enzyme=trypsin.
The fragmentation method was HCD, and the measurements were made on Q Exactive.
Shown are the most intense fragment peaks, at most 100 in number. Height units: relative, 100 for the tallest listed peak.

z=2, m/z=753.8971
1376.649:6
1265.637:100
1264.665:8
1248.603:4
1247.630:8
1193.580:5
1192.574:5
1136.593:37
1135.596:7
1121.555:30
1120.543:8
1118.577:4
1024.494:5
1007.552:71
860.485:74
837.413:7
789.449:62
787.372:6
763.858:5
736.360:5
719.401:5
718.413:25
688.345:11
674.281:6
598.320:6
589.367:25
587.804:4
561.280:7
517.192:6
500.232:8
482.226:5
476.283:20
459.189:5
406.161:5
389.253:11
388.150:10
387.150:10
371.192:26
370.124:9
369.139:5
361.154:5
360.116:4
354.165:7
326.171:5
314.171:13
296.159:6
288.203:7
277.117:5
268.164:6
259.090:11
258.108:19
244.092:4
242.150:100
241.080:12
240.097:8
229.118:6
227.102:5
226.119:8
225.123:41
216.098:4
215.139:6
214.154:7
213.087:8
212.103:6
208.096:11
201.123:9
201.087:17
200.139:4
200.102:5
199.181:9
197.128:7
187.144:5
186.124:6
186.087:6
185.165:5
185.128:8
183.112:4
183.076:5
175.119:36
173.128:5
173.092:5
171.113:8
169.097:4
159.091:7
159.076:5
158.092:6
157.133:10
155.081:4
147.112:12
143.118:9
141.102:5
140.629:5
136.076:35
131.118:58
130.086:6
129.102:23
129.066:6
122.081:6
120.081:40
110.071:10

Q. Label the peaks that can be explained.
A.
b2 242.150
y11 1265.637
y8 860.485
y9 1007.552
y7 789.449
b2-NH3 225.123
imm(F) 120.081
y10 1136.593
y1 175.119
b3 371.192
y6 718.413
y5 589.367
y4 476.283
QE internal 258.108
AE internal 201.087
AEL internal 314.171
EE-H2O internal 241.080
y12-H2O++ 688.345
EE internal 259.090
y3 389.253
EEF-H2O internal 388.150
QEE internal 387.150
LS internal 201.123
b4 500.232
y11-H2O 1247.630
QE-H2O internal 240.097
y2 288.203
b3-NH3 354.165
TL-H2O internal 197.128
a2 214.154
TL internal 215.139
AEL-H2O internal 296.159
y1-NH3 158.092
QEE-H2O internal 369.139
EEF internal 406.161
TL-CO internal 187.144
b4-H2O 482.226
AE-H2O internal 183.076
AE-CO internal 173.092
LS-CO internal 173.128
EF internal 277.117
y10-H2O 1118.577
LS-H2O internal 183.112
y11-NH3 1248.603

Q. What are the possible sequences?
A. LQEEFAAELSTLR (0.99)

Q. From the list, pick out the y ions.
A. y1, y2, y3, y4, y5, y6, y7, y8, y9, y10 and y11.

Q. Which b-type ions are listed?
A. b2, b3 and b4.

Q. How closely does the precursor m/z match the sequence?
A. By calculation the m/z is 753.8936, which means an error of +4.7 ppm.

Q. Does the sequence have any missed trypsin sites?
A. No missed sites.